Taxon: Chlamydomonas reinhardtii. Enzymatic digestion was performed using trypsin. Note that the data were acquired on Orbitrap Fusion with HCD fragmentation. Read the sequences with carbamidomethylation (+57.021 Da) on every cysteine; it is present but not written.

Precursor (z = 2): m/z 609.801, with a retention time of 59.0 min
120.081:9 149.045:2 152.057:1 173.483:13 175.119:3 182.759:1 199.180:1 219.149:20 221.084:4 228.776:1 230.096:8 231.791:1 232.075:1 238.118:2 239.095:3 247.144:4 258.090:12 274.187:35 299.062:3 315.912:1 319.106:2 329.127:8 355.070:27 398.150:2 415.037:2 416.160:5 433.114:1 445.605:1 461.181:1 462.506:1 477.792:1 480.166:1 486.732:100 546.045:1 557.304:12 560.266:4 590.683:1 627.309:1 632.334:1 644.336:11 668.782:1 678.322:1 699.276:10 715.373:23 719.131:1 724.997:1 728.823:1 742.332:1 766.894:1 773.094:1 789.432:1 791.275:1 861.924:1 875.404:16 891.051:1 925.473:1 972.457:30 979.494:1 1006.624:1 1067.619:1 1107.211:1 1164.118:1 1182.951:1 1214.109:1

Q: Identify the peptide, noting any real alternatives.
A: {"VFPCASPADVR": "99%"}

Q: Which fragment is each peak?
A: 486.732 is y9++, 274.187 is y2, 972.457 is y9, 715.373 is y7, 219.149 is a2, 875.404 is y8, 557.304 is y5, 258.090 is internal-PC, 644.336 is y6, 120.081 is immonium F, 329.127 is internal-PCA, 230.096 is internal-PC-CO, 416.160 is internal-PCAS, 560.266 is y10++, 247.144 is b2, 175.119 is y1, 319.106 is internal-CAS, 627.309 is y6-NH3, 232.075 is internal-CA

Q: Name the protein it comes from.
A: sulfate adenylyltransferase (CHLRE_03g203850v5, A0A2K3DZ59), residues 237 to 247; number of other genes with the same peptide: 1.

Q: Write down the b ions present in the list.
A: b2.